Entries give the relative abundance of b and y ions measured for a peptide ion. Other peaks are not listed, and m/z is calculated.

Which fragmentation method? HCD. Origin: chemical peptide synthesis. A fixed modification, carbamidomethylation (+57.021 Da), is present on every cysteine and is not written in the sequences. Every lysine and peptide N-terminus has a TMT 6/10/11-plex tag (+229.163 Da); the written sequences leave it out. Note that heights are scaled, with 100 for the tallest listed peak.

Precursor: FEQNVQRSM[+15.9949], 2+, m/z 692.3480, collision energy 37
166.053 19 y1
253.085 14 y2
377.239 29 b1
506.281 48 b2
566.309 38 b7^2+
609.825 19 b8^2+
634.340 43 b3
748.383 100 b4
847.451 57 b5
878.415 5 y7
975.510 38 b6
1007.457 5 y8

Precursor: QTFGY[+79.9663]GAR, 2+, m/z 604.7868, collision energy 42
175.119 100 y1
246.156 11 y2
303.178 12 y3
358.229 62 b1
459.276 33 b2
546.207 4 y4
603.229 18 y5
606.345 20 b3
663.366 48 b4
750.297 17 y6
851.345 22 y7
906.396 8 b5
963.417 15 b6

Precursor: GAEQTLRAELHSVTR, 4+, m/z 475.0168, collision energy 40
175.119 45 y1
276.167 10 y2
287.192 7 b1
300.167 9 y5^2+
356.709 1 y6^2+
358.229 19 b2
375.235 16 y3
462.267 74 y4
487.271 19 b3
493.285 18 b7^2+
508.277 2 b12^3+
528.804 9 b8^2+
591.341 3 y10^2+
593.325 100 b9^2+
599.326 12 y5
615.330 8 b4
641.865 4 y11^2+
649.867 17 b10^2+
705.894 3 y12^2+
712.410 5 y6
716.378 9 b5
718.396 1 b11^2+
761.912 1 b12^2+
770.416 3 y13^2+
805.934 2 y14^2+
829.462 6 b6
841.453 2 y7
912.490 4 y8
1185.642 2 b9

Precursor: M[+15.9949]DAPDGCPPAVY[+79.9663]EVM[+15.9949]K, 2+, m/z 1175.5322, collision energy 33
376.276 53 y1
377.206 26 b1
492.233 100 b2
523.311 29 y2
563.270 79 b3
622.380 17 y3
660.322 3 b4
679.835 21 y9^2+
751.422 11 y4
775.349 91 b5
832.371 12 b6
894.401 6 y13^2+
929.920 3 y14^2+
992.401 84 b7
994.452 21 y5
1093.520 13 y6
1164.557 14 y7
1257.544 7 b10
1261.610 14 y8
1356.613 8 b11
1358.663 68 y9
1518.693 3 y10
1575.715 36 y11
1787.795 12 y13
1858.832 8 y14

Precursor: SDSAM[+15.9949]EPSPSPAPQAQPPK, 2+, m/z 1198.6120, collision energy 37
317.202 6 b1
376.276 75 y1
432.229 28 b2
473.328 43 y2
519.261 16 b3
570.381 100 y3
590.298 26 b4
698.440 4 y4
737.334 8 b5
769.477 3 y5
866.376 13 b6
963.429 1 b7
994.588 9 y7
1050.461 5 b8
1162.678 3 y9
1234.546 3 b10
1346.763 2 y11
1402.636 2 b12

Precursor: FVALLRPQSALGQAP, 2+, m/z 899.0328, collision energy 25
116.071 2 y1
187.108 4 y2
377.239 4 b1
476.307 4 b2
660.428 3 b4
713.443 5 b11^2+
741.953 2 b12^2+
773.512 3 b5
805.983 36 b13^2+
841.501 100 b14^2+
868.452 5 y9
929.613 5 b6
1024.553 3 y10
1137.637 3 y11
1312.794 2 b10
1321.759 3 y13
1420.827 5 y14
1425.878 3 b11

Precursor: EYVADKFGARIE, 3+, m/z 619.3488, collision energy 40
148.060 18 y1
261.145 11 y2
359.213 52 b1
417.246 5 y3
488.283 5 y4
522.276 48 b2
525.319 100 y7^2+
545.304 15 y5
582.837 50 b6^2+
618.351 15 y9^2+
621.345 30 b3
656.371 15 b7^2+
667.885 10 y10^2+
684.882 27 b8^2+
692.373 24 y6
720.400 27 b9^2+
749.417 27 y11^2+
807.409 53 b5
1049.630 5 y7
1235.695 7 y9